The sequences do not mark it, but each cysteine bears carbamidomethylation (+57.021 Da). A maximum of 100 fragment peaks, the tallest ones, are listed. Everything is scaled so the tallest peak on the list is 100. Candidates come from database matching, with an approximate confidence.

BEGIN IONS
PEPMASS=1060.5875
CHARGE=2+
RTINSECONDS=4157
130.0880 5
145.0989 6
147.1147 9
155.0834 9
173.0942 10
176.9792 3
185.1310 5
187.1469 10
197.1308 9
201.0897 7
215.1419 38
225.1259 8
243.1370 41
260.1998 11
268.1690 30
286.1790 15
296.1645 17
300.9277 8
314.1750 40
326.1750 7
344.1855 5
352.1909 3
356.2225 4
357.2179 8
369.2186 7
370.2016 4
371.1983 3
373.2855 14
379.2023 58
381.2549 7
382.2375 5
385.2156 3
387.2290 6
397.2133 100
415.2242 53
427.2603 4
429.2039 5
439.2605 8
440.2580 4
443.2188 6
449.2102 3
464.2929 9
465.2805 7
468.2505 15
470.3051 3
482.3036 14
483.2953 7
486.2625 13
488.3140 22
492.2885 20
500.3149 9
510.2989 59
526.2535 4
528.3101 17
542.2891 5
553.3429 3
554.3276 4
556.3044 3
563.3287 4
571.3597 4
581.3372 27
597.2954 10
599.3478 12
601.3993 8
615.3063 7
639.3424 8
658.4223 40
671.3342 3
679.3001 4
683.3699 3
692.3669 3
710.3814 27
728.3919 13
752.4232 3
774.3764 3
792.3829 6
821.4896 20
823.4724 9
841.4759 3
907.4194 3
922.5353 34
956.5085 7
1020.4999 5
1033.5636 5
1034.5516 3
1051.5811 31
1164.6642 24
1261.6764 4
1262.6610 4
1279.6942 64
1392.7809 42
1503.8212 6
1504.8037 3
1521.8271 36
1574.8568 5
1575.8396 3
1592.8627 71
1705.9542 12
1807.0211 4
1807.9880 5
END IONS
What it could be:
  ELATIAEIDLETYGLDLLK, 99%
PTMs: none
Elemental formula: C96H158N20O33
Theoretical neutral mass: 2119.1300 Da
Mass error: +14.3 ppm
Share of listed intensity explained: 75%
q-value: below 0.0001
Source protein: Probable manganese-dependent inorganic pyrophosphatase (ppaC, A0AAW8RHB5)
Fragment annotation:
ion	m/z
y1-NH3+	130.0880
AT-CO internal	145.0989
y1+	147.1147
AT-H2O internal	155.0834
AT internal	173.0942
LA internal	185.1310
AE internal	201.0897
a2+	215.1419
b2-H2O+	225.1259
b2+	243.1370
y2+	260.1998
a3+	286.1790
b3-H2O+	296.1645
b3+	314.1750
LET-H2O internal	326.1750
LET internal	344.1855
ATIA internal	357.2179
y3+	373.2855
a4+	387.2290
b4-H2O+	397.2133
b4+	415.2242
IAEI internal	427.2603
AEID internal	429.2039
YGLD internal	449.2102
y4-H2O+	470.3051
y4+	488.3140
a5+	500.3149
b5-H2O+	510.2989
b5+	528.3101
b6-H2O+	581.3372
b6+	599.3478
y5+	601.3993
y6+	658.4223
b7-H2O+	710.3814
b7+	728.3919
y7+	821.4896
b8-H2O+	823.4724
b8+	841.4759
y8+	922.5353
b9+	956.5085
y9-H2O+	1033.5636
y9-NH3+	1034.5516
y9+	1051.5811
y10+	1164.6642
y11-H2O+	1261.6764
y11-NH3+	1262.6610
y11+	1279.6942
y12+	1392.7809
y13-H2O+	1503.8212
y13-NH3+	1504.8037
y13+	1521.8271
y14-H2O+	1574.8568
y14-NH3+	1575.8396
y14+	1592.8627
y15+	1705.9542

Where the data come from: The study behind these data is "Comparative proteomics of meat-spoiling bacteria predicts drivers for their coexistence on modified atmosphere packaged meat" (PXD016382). Sample details: material: bacterial cells; medium: meat simulation medium; time: exponential growth phase. Enzymatic digestion was performed using trypsin. Instrument used: Q Exactive HF-X. Fragmentation used: HCD.